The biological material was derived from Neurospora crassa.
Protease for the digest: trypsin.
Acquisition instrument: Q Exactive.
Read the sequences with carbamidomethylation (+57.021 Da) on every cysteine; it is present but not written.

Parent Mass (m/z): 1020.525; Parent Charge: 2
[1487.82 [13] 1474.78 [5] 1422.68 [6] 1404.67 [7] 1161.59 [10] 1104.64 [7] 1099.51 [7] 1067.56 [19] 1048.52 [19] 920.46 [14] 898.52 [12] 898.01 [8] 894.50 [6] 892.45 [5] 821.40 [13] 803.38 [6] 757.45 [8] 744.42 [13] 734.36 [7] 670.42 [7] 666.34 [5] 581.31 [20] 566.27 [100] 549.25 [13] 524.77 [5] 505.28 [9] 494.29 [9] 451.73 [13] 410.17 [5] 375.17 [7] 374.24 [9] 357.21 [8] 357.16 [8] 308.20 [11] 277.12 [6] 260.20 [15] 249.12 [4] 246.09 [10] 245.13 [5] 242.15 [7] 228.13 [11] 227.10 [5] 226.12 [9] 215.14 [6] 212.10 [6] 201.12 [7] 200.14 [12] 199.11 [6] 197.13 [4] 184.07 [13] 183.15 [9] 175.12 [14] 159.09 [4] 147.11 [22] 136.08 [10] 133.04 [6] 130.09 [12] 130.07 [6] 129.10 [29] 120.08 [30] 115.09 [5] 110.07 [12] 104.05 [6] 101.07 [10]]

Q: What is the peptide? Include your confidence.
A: RFFDPASVQLCTLMNIK
Confidence in the match: 0.99
Other candidates: none

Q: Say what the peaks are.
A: [(101.07, "Imm-Q"), (104.05, "Imm-M"), (120.08, "Imm-F"), (129.10, "y1-H2O"), (130.09, "y1-NH3"), (133.04, "Imm-C(cam)"), (147.11, "y1"), (197.13, "int(TL-H2O)"), (200.14, "int(VQ-CO)"), (215.14, "int(TL)"), (228.13, "int(VQ)"), (242.15, "int(QL)"), (245.13, "int(LM)"), (246.09, "int(MN)"), (260.20, "y2"), (357.16, "int(LCT-H2O)"), (357.21, "y3-NH3"), (374.24, "y3"), (375.17, "int(LCT)"), (451.73, "b8-H2O^2+"), (505.28, "y4"), (524.77, "b9^2+"), (549.25, "b4-NH3"), (566.27, "b4"), (581.31, "b10^2+"), (734.36, "b6"), (803.38, "b7-H2O"), (821.40, "b7"), (920.46, "b8"), (1048.52, "b9"), (1161.59, "b10"), (1404.67, "b12-H2O"), (1422.68, "b12"), (1474.78, "y13")]

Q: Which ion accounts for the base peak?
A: The ion at m/z 566.27 is b4, corresponding to the first 4 residues (RFFD), charge 1+.